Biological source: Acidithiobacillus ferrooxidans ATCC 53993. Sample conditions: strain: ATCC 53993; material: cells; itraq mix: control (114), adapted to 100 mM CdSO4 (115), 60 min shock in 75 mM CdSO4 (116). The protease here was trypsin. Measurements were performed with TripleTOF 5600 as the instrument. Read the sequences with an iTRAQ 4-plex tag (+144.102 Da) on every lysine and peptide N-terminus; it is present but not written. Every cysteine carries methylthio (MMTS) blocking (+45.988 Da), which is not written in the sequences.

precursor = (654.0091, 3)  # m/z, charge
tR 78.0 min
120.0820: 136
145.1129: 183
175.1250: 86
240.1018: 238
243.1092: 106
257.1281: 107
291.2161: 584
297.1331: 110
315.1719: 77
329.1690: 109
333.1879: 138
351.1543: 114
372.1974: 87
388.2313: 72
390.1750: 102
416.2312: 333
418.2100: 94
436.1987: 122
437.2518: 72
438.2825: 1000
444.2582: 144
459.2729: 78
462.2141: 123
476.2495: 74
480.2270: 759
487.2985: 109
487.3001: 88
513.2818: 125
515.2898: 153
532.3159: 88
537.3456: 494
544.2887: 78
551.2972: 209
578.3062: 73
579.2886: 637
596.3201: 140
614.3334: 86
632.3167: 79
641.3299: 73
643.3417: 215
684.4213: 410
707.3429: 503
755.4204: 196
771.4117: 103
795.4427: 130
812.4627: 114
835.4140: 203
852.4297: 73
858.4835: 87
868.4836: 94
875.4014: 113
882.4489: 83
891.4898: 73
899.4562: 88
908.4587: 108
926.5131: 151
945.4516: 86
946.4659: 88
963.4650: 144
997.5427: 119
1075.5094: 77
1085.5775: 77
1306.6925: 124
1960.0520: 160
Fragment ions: 291.2161 y1 +K | 438.2825 y2 +F | 537.3456 y3 +V | 684.4213 y4 +F | 812.4627 y5 +Q | 926.5131 y6 +N | 997.5427 y7 +A | 333.1879 b2 +ST | 480.2270 b3 +M[+15.9949] | 579.2886 b4 +V | 707.3429 b5 +Q | 835.4140 b6 +Q | 963.4650 b7 +Q | 795.4427 y5-17 | 462.2141 b3-18 | 515.2898 b4-64 | 771.4117 b6-64 | 945.4516 b7-18 | 551.2972 a4 | 243.1092 NQ internal | 390.1750 NQF internal | 120.0820 F immonium
Ranked matches:
* STM[+15.9949]VQQQANQFVFK: near certain
PTMs: oxidation on M3; Formula: C81[13C]6H138N22[15N]2O25S; Calculated mass: 1959.0128 Da; Error: -3.7 ppm; Explained intensity: 58%; Cleavages seen: 12 of 13; From protein: Large ribosomal subunit protein uL23 (rplW, B5ELY1); Protein positions: 19-32; Observed mass: 1959.005 Da; Residues the ladder does not order: S1-T2